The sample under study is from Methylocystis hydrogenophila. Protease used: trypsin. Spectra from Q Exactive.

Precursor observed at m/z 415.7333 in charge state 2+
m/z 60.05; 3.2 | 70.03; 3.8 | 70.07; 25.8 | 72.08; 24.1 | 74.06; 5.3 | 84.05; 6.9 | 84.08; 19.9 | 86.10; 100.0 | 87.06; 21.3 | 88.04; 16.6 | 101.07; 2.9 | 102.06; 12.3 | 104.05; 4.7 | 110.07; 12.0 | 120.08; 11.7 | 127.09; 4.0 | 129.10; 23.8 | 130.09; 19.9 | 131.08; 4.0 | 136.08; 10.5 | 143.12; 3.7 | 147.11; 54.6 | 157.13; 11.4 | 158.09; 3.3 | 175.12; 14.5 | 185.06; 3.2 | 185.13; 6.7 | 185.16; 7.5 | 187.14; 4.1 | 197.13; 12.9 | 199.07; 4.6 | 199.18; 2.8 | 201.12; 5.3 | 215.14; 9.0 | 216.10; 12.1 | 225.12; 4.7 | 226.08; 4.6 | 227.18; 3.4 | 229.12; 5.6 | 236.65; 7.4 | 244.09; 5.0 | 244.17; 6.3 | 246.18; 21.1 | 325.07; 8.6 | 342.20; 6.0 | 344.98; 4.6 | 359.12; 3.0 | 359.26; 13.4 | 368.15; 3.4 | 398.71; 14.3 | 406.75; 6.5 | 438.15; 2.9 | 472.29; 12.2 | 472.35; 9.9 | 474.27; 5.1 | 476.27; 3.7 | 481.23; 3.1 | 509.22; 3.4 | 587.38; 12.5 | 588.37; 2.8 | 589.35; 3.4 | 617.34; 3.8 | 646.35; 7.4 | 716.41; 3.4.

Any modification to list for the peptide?
None.

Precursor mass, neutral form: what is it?
The calculation (m/z − 1.00728) × 2 returns 829.452 Da.

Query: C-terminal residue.
K = lysine.

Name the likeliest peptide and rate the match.
NEDILVK
Confidence: 99%

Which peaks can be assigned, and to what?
{"V immonium": 72.08, "E-H2O immonium": 84.05, "K-NH3 immonium": 84.08, "L/I immonium": 86.10, "a1": 87.06, "D immonium": 88.04, "E immonium": 102.06, "y1-H2O": 129.10, "y1-NH3": 130.09, "y1": 147.11, "int IL-CO": 199.18, "int DI-CO": 201.12, "a2": 216.10, "b2-H2O": 226.08, "int IL": 227.18, "int DI": 229.12, "b2": 244.09, "y2": 246.18, "int DIL": 342.20, "b3": 359.12, "y3": 359.26, "y4": 472.35, "y5": 587.38, "y6": 716.41}

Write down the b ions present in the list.
b2 and b3.

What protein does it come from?
2Fe-2S iron-sulfur cluster binding domain-containing protein (F7D13_05330, A0ABX6EGF4, Methylocystis rosea), residues 108 to 114; the same sequence is also encoded elsewhere (other genes: 1).

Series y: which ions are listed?
y1, y2, y3, y4, y5 and y6.

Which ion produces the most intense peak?
What appears at m/z 86.10 is L/I immonium, namely the immonium ion of leucine or isoleucine.